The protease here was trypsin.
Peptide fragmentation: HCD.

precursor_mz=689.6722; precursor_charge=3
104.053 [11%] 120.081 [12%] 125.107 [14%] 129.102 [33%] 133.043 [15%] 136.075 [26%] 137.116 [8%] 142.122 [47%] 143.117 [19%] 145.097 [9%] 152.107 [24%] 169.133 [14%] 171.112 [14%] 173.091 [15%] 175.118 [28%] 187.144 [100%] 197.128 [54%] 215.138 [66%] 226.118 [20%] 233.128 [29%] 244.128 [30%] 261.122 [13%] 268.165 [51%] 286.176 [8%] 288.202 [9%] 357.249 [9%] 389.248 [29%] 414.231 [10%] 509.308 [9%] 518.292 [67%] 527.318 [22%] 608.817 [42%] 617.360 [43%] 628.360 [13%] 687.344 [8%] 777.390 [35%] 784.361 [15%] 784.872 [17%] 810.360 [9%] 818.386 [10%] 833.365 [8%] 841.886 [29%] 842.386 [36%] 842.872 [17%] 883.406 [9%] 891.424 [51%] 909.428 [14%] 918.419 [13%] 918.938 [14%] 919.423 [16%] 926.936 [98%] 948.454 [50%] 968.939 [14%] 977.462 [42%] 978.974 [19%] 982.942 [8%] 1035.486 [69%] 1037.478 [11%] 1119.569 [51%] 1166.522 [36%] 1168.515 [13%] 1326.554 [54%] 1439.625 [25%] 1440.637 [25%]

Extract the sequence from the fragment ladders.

Precursor m/z 689.6722 at 3+ works out to 2065.995 Da neutral mass.

The y ions, taken from the C-terminus, build up from water plus a proton (19.018):
y1 175.118: +156.100 = R
y2 288.202: +113.084 = L/I
y3 389.248: +101.046 = T
y4 518.292: +129.044 = E
y5 617.360: +99.068 = V
y6 777.390: +160.030 = C(+57.02)
y7 891.424: +114.034 = N
y8 948.454: +57.030 = G
y9 1035.486: +87.032 = S
y10 1166.522: +131.036 = M
y11 1326.554: +160.032 = C(+57.02)
Mass difference, last y ion to MH+: 740.45 = a stretch that the mass alone does not identify

For the b series, read from the N-terminus and start from a proton (1.007):
b2 215.138: +214.131 = maybe L/I + T; order not shown
b3 286.176: +71.038 = A
b? 628.360: +342.184 = maybe R + W; order not shown

b 628.360 plus y 1326.554 differs from the neutral mass plus two protons by 113.10 = L/I

So far the sequence reads <gap 214.131>A<gap 342.184>LC[+57.0215]MSGNC[+57.0215]VETLR, with masses in place of the unread parts. Read L as L or I.

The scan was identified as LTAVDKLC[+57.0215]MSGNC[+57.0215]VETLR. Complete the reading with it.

214.131: LT, 214.132 by calculation
342.184: VDK, 342.190 by calculation
Whole peptide: calculated 2065.996 Da, measured 2065.995.

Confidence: confident
Identified fragments:
imm M	104.053
imm C(cam)	133.043
AV-28 internal	143.117
TA-28 internal	145.097
AV internal	171.112
TA internal	173.091
y1	175.118
a2	187.144
b2-18	197.128
b2	215.138
DK internal	244.128
b3-18	268.165
b3	286.176
y2	288.202
y3	389.248
AVDK internal	414.231
y4	518.292
y5	617.360
b6	628.360
y6	777.390
y14-17^2	833.365
y14^2	841.886
y14^2 isotope	842.386
y7	891.424
y16-17^2	918.419
y16^2	926.936
y8	948.454
y17-17^2	968.939
y17^2	977.462
y9	1035.486
y10	1166.522
y11	1326.554